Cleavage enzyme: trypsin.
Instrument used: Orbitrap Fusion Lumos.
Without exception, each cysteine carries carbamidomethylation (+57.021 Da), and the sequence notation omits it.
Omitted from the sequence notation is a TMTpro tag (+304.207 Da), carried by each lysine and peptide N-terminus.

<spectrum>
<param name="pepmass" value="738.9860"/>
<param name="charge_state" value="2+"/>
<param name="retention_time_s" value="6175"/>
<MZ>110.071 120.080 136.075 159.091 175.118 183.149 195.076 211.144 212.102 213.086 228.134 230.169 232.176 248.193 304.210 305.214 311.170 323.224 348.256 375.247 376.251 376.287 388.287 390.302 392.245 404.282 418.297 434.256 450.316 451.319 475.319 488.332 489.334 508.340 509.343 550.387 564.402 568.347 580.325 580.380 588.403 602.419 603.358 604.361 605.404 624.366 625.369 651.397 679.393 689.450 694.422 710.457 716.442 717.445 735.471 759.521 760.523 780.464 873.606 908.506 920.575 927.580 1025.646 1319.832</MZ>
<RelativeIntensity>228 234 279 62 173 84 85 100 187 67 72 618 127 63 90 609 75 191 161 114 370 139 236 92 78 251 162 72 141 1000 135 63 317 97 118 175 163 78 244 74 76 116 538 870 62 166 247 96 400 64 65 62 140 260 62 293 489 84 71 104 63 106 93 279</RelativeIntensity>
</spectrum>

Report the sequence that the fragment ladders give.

Converting the precursor at m/z 738.9860 (2+) to neutral mass gives 1475.957 Da.

Start at 19.018 (water plus a proton) and follow the y series from the C-terminus:
y1 451.319: +432.301 = K(+304.21)
y2 550.387: +99.068 = V
y4 760.523: +210.136 = a gap consistent with L/I + P
y5 873.606: +113.083 = L/I
Delta mass, final y ion to intact peptide (MH+): 603.36 = a gap consistent with L/I + W, after taking off the terminal +304.21

b series, read from the N-terminus, starting from a proton (1.007):
b1 376.251: +375.244 = A with the terminal +304.21
b2 489.334: +113.083 = L/I
b3 604.361: +115.027 = D
b4 717.445: +113.084 = L/I
b6 927.580: +210.135 = a gap consistent with L/I + P
The gap from the last b ion to the whole peptide (MH+, less water) is 531.37, which corresponds to a gap consistent with K(+304.21) + V

What the steps support is ALDL<gap 210.135>VK; they leave the rest open. Leu and Ile weigh the same, so both are written L.

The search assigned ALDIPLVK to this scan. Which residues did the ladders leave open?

210.135: PL, 210.137 by calculation
Total: 1475.957 Da calculated, 1475.957 Da from the precursor.

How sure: 0.99
Explained peaks: 305.214 whole tag | 348.256 a(1) | 376.251 b(1) | 451.319 y(1) | 489.334 b(2) | 550.387 y(2) | 604.361 b(3) | 689.450 a(4) | 717.445 b(4) | 760.523 y(4) | 873.606 y(5) | 927.580 b(6)